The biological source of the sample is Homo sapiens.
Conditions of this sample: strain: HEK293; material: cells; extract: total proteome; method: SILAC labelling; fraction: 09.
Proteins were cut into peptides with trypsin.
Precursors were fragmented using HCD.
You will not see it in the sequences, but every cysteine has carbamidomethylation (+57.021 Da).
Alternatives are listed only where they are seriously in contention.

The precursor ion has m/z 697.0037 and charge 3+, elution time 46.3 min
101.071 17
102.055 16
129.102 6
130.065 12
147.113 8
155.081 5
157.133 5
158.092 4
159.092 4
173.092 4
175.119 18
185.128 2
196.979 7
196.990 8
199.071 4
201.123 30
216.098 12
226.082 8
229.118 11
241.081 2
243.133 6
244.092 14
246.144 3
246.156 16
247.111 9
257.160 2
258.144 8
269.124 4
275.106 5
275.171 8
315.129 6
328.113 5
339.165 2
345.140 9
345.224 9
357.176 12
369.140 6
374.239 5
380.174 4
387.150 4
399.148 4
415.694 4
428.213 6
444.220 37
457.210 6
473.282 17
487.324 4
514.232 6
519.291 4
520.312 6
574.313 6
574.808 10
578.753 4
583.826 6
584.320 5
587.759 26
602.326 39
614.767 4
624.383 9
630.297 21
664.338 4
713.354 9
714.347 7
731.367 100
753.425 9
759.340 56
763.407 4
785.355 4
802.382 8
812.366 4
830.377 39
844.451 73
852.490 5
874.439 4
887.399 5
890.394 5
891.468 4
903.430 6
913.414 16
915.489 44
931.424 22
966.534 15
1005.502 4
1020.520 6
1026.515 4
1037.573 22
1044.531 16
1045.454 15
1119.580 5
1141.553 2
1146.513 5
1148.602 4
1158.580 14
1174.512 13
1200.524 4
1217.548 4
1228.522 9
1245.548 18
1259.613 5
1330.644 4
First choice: RATDWEATNEAIEEQVAR - very high
Modified residues: none | Elemental formula: C87H137N27O33 | Theoretical neutral mass: 2087.9872 Da | Protein match: OTU domain-containing protein 5 (OTUD5, Q96G74) | Residues: 387-404 | Precursor neutral mass: 2087.989 Da
Assigned peaks: 101.071: imm. Q; 102.055: imm. E; 155.081: internal-AT-18; 157.133: internal-AI-28; 158.092: y1-17; 159.092: imm. W; 173.092: internal-AT; 175.119: y1; 185.128: internal-AI; 216.098: internal-TN; 226.082: internal-NE-18; 243.133: internal-IE; 244.092: internal-NE; 246.156: y2; 315.129: internal-NEA; 339.165: internal-EQV-18; 345.140: internal-TNE; 345.224: y3; 357.176: internal-EQV; 369.140: internal-EEQ-18; 380.174: b6^2; 387.150: internal-EEQ; 415.694: b7^2; 428.213: internal-NEAI; 444.220: b4; 457.210: b8-18^2; 473.282: y4; 514.232: b9-18^2; 578.753: b10-18^2; 584.320: y5-18; 587.759: b10^2; 602.326: y5; 614.767: b11-17^2; 630.297: b5; 713.354: y6-18; 714.347: y6-17; 731.367: y6; 759.340: b6; 802.382: a7; 812.366: b7-18; 830.377: b7; 844.451: y7; 903.430: a8; 913.414: b8-18; 915.489: y8; 931.424: b8; 1026.515: y9-18; 1044.531: y9; 1141.553: y10-17; 1146.513: a10; 1158.580: y10; 1174.512: b10; 1217.548: a11; 1228.522: b11-17; 1245.548: b11; 1259.613: y11